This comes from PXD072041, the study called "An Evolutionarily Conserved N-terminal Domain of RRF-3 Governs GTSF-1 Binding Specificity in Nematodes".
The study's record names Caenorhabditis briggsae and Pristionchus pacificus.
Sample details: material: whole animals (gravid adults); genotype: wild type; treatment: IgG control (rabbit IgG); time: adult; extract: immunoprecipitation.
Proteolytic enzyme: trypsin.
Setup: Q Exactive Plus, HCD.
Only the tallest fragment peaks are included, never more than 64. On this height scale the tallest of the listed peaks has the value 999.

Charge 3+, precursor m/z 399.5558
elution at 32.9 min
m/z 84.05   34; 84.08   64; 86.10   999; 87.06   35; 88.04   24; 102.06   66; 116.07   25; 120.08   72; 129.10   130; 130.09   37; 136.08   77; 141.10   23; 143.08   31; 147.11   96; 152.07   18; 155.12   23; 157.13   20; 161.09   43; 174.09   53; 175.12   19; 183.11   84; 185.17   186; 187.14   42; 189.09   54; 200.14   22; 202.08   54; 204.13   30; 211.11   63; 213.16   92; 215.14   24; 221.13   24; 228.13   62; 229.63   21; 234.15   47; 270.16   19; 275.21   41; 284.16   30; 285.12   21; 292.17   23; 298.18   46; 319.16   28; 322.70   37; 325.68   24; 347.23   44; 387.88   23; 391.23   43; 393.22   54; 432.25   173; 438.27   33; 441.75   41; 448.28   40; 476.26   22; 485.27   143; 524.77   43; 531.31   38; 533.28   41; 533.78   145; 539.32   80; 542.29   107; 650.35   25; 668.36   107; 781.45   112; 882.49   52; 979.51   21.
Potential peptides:
1. LNSTLETYKK	0.99
Modifications: none
Matched intensity: 71%
Cleavages seen: 9 of 9
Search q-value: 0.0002
Species: Pristionchus pacificus
Observed mass: 1195.646 Da
Residues whose order the peaks leave open: none
Identified fragments:
m/z 84.05: immonium E-H2O
m/z 84.08: immonium K-NH3
m/z 86.10: immonium L/I
m/z 87.06: immonium N
m/z 102.06: immonium E
m/z 129.10: y1-H2O
m/z 130.09: y1-NH3
m/z 136.08: immonium Y
m/z 147.11: y1
m/z 161.09: internal ST-CO
m/z 174.09: internal NS-CO
m/z 187.14: internal TL-CO
m/z 189.09: internal ST
m/z 200.14: a2
m/z 202.08: internal NS
m/z 211.11: b2-NH3
m/z 215.14: internal TL
m/z 228.13: b2
m/z 270.16: y4++
m/z 275.21: y2
m/z 292.17: internal YK
m/z 325.68: y5-H2O++
m/z 391.23: y6++
m/z 393.22: internal TYK
m/z 438.27: y3
m/z 441.75: y7++
m/z 476.26: y8-H2O++
m/z 485.27: y8++
m/z 533.28: y9-H2O++
m/z 533.78: y9-NH3++
m/z 539.32: y4
m/z 542.29: y9++
m/z 650.35: y5-H2O
m/z 668.36: y5
m/z 781.45: y6
m/z 882.49: y7